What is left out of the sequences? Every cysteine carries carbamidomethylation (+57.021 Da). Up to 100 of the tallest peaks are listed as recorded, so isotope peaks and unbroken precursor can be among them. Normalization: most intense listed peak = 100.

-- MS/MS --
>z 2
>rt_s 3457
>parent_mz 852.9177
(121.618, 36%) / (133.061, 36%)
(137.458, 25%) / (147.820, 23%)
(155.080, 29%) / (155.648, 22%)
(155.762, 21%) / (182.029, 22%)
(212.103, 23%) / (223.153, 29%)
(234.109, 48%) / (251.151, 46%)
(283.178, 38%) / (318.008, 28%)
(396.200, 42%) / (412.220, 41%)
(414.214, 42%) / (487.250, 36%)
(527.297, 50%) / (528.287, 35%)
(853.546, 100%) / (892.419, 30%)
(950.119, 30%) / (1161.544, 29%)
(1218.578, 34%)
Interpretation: HLYLPDTGYTGPGVTN
P(correct): 90%
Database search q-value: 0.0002; From protein: Proteasome subunit beta (ASPBRDRAFT_48699, A0A1L9U500); Taxon: Aspergillus brasiliensis
Peak annotations: 527.30: b4 | 234.11: y2 | 251.15: b2 | 414.21: b3 | 396.20: b3-H2O | 133.06: y1 | 487.25: y5 | 1218.58: b11 | 155.08: internal GP | 1161.54: b10 | 223.15: a2 | 212.10: internal GPG

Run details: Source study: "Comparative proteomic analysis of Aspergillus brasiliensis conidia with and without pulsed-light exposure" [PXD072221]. Source species: Aspergillus brasiliensis CBS 101740. Conditions of this sample: strain: CBS 101740; material: conidia; treatment: pulsed light; dose: 1.24 J/cm2. Protease used: trypsin. Measurements were performed with Q Exactive HF as the instrument.